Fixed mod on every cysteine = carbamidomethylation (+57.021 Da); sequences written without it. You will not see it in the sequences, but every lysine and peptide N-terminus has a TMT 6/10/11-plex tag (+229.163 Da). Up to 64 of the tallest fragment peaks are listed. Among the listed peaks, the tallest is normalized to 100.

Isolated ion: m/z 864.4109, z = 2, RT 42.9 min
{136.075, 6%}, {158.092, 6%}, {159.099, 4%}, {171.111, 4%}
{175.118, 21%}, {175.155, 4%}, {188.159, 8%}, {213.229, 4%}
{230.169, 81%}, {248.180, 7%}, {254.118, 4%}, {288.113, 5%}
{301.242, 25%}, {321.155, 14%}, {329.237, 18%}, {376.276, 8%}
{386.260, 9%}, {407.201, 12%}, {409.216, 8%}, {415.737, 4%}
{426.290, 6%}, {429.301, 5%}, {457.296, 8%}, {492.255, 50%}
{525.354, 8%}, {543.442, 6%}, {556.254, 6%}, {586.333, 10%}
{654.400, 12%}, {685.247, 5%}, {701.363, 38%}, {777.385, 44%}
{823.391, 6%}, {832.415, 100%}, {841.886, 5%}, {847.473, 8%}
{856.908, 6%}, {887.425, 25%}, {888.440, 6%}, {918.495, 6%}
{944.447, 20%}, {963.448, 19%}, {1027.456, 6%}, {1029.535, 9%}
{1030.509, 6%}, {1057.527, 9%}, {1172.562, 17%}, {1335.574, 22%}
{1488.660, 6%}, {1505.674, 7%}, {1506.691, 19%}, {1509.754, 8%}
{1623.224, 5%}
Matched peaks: {"y1 +R": 175.118, "y3 +AY": 409.216, "y4 +M[Oxidation]": 556.254, "y9": 1027.456, "b1 +V": 329.237, "b2 +G": 386.260, "b3 +A": 457.296, "b4 +E": 586.333, "b5 +D": 701.363, "b7 +AD": 887.425, "b8 +G": 944.447, "b9 +I": 1057.527, "b10 +D": 1172.562, "y1-17": 158.092, "y2-17": 321.155, "y4-64": 492.255, "y7-64": 777.385, "y9-64": 963.448, "y13-64": 1335.574, "a1": 301.242, "a3": 429.301, "a9": 1029.535, "immonium Y": 136.075, "intact tag": 230.169}
Interpretation: VGAEDADGIDM[Oxidation]AYR, probability 99%
Calculated monoisotopic mass: 1726.8035 Da
Error: +2.2 ppm
Bonds covered: 11 of 13
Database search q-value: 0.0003
Neutral mass: 1726.807 Da
Residues the ladder does not order: A6-D7, A12-Y13

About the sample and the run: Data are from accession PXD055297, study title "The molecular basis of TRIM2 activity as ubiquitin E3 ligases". Organisms in this study: Homo sapiens and Mus musculus. The sample: method: TMT isobaric labelling, high pH reversed-phase fractionation, nanoLC-MS/MS DDA; fraction: fraction 3. enzyme=trypsin. Fragmentation: HCD.